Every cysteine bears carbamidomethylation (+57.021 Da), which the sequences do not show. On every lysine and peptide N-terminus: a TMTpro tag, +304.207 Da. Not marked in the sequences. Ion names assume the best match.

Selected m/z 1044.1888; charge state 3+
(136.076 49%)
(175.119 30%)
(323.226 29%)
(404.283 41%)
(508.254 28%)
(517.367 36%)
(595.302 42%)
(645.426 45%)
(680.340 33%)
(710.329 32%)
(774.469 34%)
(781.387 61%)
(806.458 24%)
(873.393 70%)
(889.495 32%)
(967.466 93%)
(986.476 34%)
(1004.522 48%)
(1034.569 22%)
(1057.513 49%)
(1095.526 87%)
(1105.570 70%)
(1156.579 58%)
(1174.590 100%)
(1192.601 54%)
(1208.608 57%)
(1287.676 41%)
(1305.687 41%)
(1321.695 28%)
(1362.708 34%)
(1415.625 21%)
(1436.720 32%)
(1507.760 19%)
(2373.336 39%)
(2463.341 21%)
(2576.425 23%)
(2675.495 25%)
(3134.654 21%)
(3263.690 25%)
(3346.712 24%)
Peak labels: 175.119 -> y1 +R; 508.254 -> y4 +TTM; 680.340 -> y6 +TA; 781.387 -> y7 +T; 967.466 -> y8 +W; 1095.526 -> y9 +Q; 1208.608 -> y10 +L; 1321.695 -> y11 +L; 1436.720 -> y12 +D; 1507.760 -> y13 +A; 404.283 -> b1 +V; 517.367 -> b2 +L; 645.426 -> b3 +Q; 774.469 -> b4 +E; 889.495 -> b5 +D; 1004.522 -> b6 +D; 1105.570 -> b7 +T; 1192.601 -> b8 +S; 1305.687 -> b9 +L; 1362.708 -> b10 +G; 1174.590 -> b8-H2O; 1287.676 -> b9-H2O
Call: VLQEDDTSLGSSSADLLQWTTATTMR
Posterior probability: 99%
Modified residues: only the fixed ones
Formula: C126[13C]7H217N33[15N]2O49S
Monoisotopic mass: 3129.5461 Da
Error: -0.5 ppm
Bonds covered: 20 of 25
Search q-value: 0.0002
Measured neutral mass: 3129.545 Da

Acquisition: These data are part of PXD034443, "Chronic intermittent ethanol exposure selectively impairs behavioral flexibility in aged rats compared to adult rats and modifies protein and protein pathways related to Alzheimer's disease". The sample is from Rattus norvegicus. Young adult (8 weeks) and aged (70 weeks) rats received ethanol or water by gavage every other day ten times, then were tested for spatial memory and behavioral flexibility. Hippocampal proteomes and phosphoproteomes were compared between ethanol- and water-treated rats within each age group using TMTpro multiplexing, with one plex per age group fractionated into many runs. Experimental condition: material: hippocampus; time: young adult (8 weeks old at start); tmt mix: ethanol gavage and water gavage rats; fraction: 24. Digestion was done with trypsin. Analysis was carried out on Q Exactive HF.